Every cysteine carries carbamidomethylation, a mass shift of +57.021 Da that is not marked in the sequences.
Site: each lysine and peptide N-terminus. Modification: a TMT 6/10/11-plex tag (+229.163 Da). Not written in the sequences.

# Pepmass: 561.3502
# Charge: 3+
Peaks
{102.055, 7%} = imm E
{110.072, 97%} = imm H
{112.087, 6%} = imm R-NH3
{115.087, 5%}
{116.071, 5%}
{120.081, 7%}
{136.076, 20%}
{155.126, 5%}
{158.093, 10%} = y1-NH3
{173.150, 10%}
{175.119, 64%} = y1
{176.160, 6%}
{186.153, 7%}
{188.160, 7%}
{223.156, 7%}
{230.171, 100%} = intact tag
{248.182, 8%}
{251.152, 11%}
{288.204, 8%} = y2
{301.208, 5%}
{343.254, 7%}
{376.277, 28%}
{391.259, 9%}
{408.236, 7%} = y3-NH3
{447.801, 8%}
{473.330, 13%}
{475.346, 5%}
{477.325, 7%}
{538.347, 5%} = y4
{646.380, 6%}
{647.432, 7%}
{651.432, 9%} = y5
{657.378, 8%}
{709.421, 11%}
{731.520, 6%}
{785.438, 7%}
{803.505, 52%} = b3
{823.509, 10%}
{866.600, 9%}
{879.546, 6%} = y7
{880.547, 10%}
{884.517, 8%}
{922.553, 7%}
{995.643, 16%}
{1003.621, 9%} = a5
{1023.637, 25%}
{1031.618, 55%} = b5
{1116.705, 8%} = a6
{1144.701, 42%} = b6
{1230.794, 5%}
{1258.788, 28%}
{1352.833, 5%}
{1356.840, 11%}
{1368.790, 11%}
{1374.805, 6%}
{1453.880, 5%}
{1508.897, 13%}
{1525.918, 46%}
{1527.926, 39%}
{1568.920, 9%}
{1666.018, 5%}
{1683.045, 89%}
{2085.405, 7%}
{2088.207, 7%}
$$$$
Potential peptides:
1) TKDVEILHLR	confident, 99%
Formula: C70[13C]8H134N18[15N]2O20
Theoretical neutral mass: 1681.0292 Da
Precursor mass error: -0.3 ppm
Explained intensity: 45%
Backbone bonds with an ion: 5 of 9
Protein: Cytospin-A (SPECC1L, Q69YQ0)
Organism: Homo sapiens
Neutral mass: 1681.029 Da

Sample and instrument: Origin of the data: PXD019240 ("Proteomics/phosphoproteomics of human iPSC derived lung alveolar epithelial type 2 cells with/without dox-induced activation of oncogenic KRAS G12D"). Sample organism: Homo sapiens. Sample conditions: strain: iPSC line with NKX2-1 GFP and SFTPC tdTomato reporters; material: iPSC-derived alveolar epithelial type 2 cells; genotype: doxycycline-inducible KRAS G12D in AAVS1; extract: whole proteome; tmt mix: doxycycline vs vehicle. The protein sample was treated with trypsin for digestion. What were the spectra measured on? Q Exactive HF-X. Where isotope peaks gave a fragment's charge, it was converted to its singly charged m/z.